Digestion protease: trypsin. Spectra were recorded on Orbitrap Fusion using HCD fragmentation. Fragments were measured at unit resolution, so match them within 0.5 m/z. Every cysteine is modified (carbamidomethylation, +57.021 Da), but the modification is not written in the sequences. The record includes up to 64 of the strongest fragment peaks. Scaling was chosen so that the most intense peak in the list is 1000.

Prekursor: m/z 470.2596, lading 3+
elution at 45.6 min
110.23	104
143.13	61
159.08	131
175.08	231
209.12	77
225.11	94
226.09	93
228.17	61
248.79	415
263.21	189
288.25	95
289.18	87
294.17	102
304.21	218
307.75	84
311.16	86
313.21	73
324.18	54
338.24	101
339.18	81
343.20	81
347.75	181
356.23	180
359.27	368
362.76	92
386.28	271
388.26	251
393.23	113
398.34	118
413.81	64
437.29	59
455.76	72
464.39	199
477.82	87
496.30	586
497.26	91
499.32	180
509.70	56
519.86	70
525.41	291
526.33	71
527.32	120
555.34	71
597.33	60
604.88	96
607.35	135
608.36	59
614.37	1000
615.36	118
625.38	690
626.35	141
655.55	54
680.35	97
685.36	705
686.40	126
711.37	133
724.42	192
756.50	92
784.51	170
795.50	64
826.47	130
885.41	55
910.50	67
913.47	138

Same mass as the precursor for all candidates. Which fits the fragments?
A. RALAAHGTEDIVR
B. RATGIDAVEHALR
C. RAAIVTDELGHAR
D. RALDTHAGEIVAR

Best fit: B
Tally of matched b and y ions: 6 for A, 23 for B, 5 for C and 6 for D.

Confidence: 0.99
Fragment matches: y_1 at 175.08; y_2 at 288.25; y_3 at 359.27; y_4 at 496.30; y_4(2+) at 248.79; y_5 at 625.38; y_5(2+) at 313.21; y_6 at 724.42; y_6(2+) at 362.76; y_7 at 795.50; y_7(2+) at 398.34; y_8 at 910.50; y_8(2+) at 455.76; b_2 at 228.17; b_4 at 386.28; b_5 at 499.32; b_6 at 614.37; b_6(2+) at 307.75; b_7 at 685.36; b_7(2+) at 343.20; b_8 at 784.51; b_9 at 913.47; y_5-18 at 607.35; b_3-18 at 311.16; b_6-17 at 597.33; precursor-18(3+) at 464.39; imm(H) at 110.23; y_4 13C at 497.26; b_6 13C at 615.36; y_5 13C at 626.35; b_7 13C at 686.40